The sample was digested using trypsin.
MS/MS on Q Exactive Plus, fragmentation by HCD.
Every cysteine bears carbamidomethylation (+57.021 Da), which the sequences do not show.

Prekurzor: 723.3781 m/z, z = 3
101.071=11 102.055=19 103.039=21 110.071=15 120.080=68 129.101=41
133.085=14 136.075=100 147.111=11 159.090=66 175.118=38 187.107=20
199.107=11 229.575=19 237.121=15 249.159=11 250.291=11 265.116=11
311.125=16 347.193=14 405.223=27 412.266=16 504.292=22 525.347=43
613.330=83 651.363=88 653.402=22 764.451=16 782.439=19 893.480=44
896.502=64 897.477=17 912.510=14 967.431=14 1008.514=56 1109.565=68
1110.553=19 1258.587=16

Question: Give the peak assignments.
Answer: 175.118 = y1; 405.223 = y3; 504.292 = y4; 651.363 = y5; 764.451 = y6; 893.480 = y7; 1008.514 = y8; 1109.565 = y9; 412.266 = b4; 525.347 = b5; 653.402 = b6; 782.439 = b7; 896.502 = b8; 1258.587 = b11-NH3; 237.121 = int YT-CO; 265.116 = int YT; 101.071 = immonium Q; 102.055 = immonium E; 120.080 = immonium F; 136.075 = immonium Y

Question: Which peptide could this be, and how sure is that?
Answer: RLAALQENYTDELFVVMR [high]

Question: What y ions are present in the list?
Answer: y1, y3, y4, y5, y6, y7, y8 and y9.

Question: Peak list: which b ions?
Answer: b4, b5, b6, b7 and b8.